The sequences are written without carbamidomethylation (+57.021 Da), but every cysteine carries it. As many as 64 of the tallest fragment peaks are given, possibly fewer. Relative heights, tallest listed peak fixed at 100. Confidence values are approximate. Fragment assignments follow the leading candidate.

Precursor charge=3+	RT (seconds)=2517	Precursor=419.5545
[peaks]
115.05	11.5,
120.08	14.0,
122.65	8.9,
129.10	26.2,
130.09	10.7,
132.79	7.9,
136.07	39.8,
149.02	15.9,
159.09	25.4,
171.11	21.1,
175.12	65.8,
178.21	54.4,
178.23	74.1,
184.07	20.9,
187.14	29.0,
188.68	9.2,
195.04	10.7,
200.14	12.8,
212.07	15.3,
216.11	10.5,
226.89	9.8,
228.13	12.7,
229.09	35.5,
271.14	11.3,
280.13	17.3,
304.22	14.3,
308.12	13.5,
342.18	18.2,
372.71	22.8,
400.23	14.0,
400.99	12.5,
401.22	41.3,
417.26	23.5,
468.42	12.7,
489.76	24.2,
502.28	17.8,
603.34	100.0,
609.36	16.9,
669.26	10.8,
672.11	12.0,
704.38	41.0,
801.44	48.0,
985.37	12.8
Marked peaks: 159.09 is imm W, 175.12 is y1, 200.14 is int NL-CO, 212.07 is b2-NH3, 228.13 is int NL, 229.09 is b2, 342.18 is b3, 400.23 is y2-NH3, 401.22 is y5^2+, 417.26 is y2, 603.34 is y3, 704.38 is y4, 801.44 is y5
Possible peptides: {"NNLNPTWK[GG]R": "99%"}
Chemical formula: C54H85N19O16; Calculated monoisotopic mass: 1255.6422 Da; Precursor mass error: -0.4 ppm; From protein: Copine-1 (CPNE1, Q99829); Protein positions: 183-191; Organism: Homo sapiens; Neutral mass: 1255.642 Da; Order taken from the database: none

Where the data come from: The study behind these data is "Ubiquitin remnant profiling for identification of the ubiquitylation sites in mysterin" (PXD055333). Sample origin: Homo sapiens. Sample details: strain: HEK293T; material: cells; genotype: mysterin ATPase mutant (K2426A/K2775A) overexpression; extract: K-ε-GG ubiquitin remnant peptide enrichment. The proteins underwent trypsin digestion. Instrument and fragmentation method: Orbitrap Fusion Lumos, HCD.